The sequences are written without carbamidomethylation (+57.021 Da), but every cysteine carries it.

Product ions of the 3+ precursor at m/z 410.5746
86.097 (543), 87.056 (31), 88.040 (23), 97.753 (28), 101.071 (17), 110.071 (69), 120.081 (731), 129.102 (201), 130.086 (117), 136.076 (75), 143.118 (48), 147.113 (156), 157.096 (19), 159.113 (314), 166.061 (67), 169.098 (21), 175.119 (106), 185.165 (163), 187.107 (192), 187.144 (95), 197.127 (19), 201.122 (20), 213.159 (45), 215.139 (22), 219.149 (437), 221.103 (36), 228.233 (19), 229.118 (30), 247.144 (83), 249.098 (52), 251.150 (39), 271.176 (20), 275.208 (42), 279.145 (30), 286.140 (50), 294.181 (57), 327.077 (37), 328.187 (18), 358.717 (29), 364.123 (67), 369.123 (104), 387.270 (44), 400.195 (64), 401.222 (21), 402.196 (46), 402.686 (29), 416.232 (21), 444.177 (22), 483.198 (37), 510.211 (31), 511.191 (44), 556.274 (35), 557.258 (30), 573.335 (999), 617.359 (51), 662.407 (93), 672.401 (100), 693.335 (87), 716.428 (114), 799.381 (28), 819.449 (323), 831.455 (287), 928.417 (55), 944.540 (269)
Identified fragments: 147.113 (y1), 275.208 (y2), 617.359 (y5), 716.428 (y6), 358.717 (y6++), 831.455 (y7), 416.232 (y7++), 944.540 (y8), 187.107 (b2), 129.102 (y1-H2O), 130.086 (y1-NH3), 169.098 (b2-H2O), 159.113 (a2), 328.187 (int(VID)), 86.097 (imm L/I), 87.056 (imm N), 88.040 (imm D)
Sequences that fit: {"VSVIDVN(deam)NIKK": 0.50, "VSVIDVNN(deam)IKK": 0.45}
Source protein: Ppx/GppA phosphatase family protein (SAMN05444388_10119, A0A1M5FMY7) | Species: Flavobacterium johnsoniae | Neutral mass: 1228.702 Da

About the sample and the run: The sample comes from Flavobacterium johnsoniae. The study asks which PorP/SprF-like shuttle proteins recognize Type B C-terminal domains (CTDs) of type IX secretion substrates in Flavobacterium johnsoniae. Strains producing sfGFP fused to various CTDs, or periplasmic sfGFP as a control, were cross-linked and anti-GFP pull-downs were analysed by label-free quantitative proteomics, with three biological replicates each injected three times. Conditions of this sample: strain: CJ1827 (streptomycin-resistant derivative of ATCC 17061); material: cell lysate; medium: Casitone Yeast Extract (CYE); extract: anti-GFP co-immunoprecipitation after DSSO cross-linking. The protein sample was treated with trypsin for digestion. Acquisition was done on Q Exactive Plus. Fragment m/z values are singly charged equivalents where a charge could be assigned, and as recorded otherwise.